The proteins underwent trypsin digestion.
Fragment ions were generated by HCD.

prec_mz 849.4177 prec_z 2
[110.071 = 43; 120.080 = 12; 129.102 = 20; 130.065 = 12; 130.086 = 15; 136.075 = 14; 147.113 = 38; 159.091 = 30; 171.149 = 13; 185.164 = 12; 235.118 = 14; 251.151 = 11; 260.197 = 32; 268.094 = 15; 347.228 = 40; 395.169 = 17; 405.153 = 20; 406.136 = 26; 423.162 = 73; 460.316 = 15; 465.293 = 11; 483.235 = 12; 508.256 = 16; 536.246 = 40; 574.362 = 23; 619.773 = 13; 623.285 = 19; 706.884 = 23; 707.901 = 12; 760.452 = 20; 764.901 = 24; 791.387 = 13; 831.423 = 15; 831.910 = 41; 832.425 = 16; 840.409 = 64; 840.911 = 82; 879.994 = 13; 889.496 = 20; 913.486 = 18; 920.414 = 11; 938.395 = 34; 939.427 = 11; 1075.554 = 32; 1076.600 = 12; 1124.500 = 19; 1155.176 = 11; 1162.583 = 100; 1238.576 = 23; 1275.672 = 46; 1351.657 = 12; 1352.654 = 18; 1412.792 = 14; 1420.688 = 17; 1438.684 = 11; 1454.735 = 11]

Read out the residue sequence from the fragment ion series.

Precursor record: m/z 849.4177 | charge 2+ | neutral mass 1696.821 Da.

Reading from the C-terminal end, the y series starts at water plus a proton (19.018):
y1 147.113: +128.095 = K
y2 260.197: +113.084 = L/I
y3 347.228: +87.031 = S
y4 460.316: +113.088 = L/I
y5 574.362: +114.046 = N
y7 889.496: +315.134 = a gap (could be E + W, in either order)
y? 1275.672: +386.176 = a gap, not read here
Mass difference, last y ion to MH+: 422.16 = a gap, not read here

Beginning at a proton (1.007), read the b ions from the N-terminus:
b? 423.162: +422.155 = a gap, not read here
b? 536.246: +113.084 = L/I
b? 623.285: +87.039 = S
b? 938.395: +315.110 = a gap (could be E + W, in either order)

Across the two ladders, b 623.285 to the complement of y 889.496: 186.05 = W
Across the two ladders, b 938.395 to the complement of y 889.496: 129.06 = E
Across the two ladders, b 938.395 to the complement of y 574.362: 186.08 = W

These singly charged ions give only part of the sequence: <422.155>LSWEWNLSLK. L is written for L/I.

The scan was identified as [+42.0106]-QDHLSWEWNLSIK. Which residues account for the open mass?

- [+42.0106]-QDH: calculated 422.155, observed 422.155
Peptide mass: 1696.821 Da (calculated).

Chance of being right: 99%
Labelled peaks: 110.071 imm(H), 129.102 y1-H2O, 130.086 y1-NH3, 147.113 y1, 159.091 imm(W), 251.151 internal HL, 260.197 y2, 268.094 b2-H2O, 347.228 y3, 395.169 a3, 405.153 b3-H2O, 406.136 b3-NH3, 423.162 b3, 460.316 y4, 536.246 b4, 574.362 y5, 619.773 b9++, 623.285 b5, 840.409 prec-H2O++, 840.911 prec-NH3++, 889.496 y7, 938.395 b7, 1075.554 y8, 1124.500 b8, 1162.583 y9, 1275.672 y10